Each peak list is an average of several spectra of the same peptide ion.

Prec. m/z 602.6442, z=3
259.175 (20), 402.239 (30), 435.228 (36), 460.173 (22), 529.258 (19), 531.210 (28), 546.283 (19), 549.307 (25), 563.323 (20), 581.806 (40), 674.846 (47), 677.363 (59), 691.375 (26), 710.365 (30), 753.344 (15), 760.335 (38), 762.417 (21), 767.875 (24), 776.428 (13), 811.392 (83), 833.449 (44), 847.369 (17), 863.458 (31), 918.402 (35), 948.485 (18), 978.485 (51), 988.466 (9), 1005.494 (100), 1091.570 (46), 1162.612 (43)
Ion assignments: 435.228 is y3, 563.323 is y4, 691.375 is y5, 762.417 is y6, 863.458 is y7, 978.485 is y8, 1091.570 is y9, 546.283 is y9 2+, 1162.612 is y10, 581.806 is y10 2+, 674.846 is y11 2+, 710.365 is y12 2+, 767.875 is y13 2+, 811.392 is y14 2+, 460.173 is internal SDAW
Top hit: ALSDAWALDTAQKPYR [99%]
Molecular formula: C81H124N22O25; Bonds covered: 12 of 15; Order not shown by the fragments: A1-L2, P14-R16

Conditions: Species of origin: Zea mays. Peptide fragmentation: CID.